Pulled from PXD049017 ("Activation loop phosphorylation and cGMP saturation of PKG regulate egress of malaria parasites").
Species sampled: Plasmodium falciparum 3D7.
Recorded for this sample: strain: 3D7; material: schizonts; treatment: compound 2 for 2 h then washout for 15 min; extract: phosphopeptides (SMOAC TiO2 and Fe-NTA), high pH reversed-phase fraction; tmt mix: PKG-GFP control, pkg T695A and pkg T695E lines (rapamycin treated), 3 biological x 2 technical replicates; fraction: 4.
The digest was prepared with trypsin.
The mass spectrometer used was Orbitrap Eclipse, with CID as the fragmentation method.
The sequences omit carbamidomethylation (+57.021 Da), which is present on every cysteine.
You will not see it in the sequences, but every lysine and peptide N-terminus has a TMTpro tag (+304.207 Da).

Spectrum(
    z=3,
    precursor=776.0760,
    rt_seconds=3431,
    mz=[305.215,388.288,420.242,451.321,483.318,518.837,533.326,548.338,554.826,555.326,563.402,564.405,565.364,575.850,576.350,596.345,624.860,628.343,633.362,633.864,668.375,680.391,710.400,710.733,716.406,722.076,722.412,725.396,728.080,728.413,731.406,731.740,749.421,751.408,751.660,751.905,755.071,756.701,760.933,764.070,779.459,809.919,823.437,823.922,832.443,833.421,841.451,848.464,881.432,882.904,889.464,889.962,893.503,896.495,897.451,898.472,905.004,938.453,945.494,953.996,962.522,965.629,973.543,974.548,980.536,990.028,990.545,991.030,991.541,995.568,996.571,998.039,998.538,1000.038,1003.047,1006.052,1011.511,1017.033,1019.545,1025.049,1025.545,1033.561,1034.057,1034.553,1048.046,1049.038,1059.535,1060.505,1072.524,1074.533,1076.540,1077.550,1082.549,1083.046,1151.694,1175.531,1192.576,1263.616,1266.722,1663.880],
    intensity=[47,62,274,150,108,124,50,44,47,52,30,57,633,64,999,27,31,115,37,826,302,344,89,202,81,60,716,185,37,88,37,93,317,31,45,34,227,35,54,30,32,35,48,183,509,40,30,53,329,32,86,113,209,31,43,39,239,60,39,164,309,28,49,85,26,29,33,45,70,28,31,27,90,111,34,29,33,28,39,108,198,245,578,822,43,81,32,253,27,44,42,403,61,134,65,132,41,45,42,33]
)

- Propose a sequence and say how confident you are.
  DIKADDS(ph)NVDNK (near certain)

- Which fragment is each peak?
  {"305.215": "cleaved tag", "420.242": "b(1)", "451.321": "y(1)", "483.318": "b(3)^2+", "518.837": "b(4)^2+", "533.326": "b(2)", "548.338": "y(2)-17", "565.364": "y(2)", "576.350": "b(5)^2+", "624.860": "b(6)-18^2+", "633.864": "b(6)^2+", "668.375": "b(7)-98^2+", "680.391": "y(3)", "725.396": "b(8)-98^2+", "779.459": "y(4)", "823.922": "b(9)^2+", "832.443": "b(10)-98^2+", "848.464": "y(10)-98^2+", "881.432": "b(10)^2+", "889.464": "b(11)-98^2+", "889.962": "b(11)-98^2+ iso1", "893.503": "y(5)", "897.451": "y(10)^2+", "905.004": "y(11)-98^2+", "938.453": "b(11)^2+", "953.996": "y(11)^2+", "962.522": "y(6)-98", "965.629": "b(3)", "1060.505": "y(6)", "1077.550": "y(7)-98", "1151.694": "b(5)", "1175.531": "y(7)", "1192.576": "y(8)-98", "1263.616": "y(9)-98", "1266.722": "b(6)", "1663.880": "b(10)-98"}

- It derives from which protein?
  RNA-binding protein, putative (PF3D7_1330800, Q8IE18), residues 20 to 31.

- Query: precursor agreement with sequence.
  Using the theoretical m/z of 776.0751, one obtains an error of +1.1 ppm.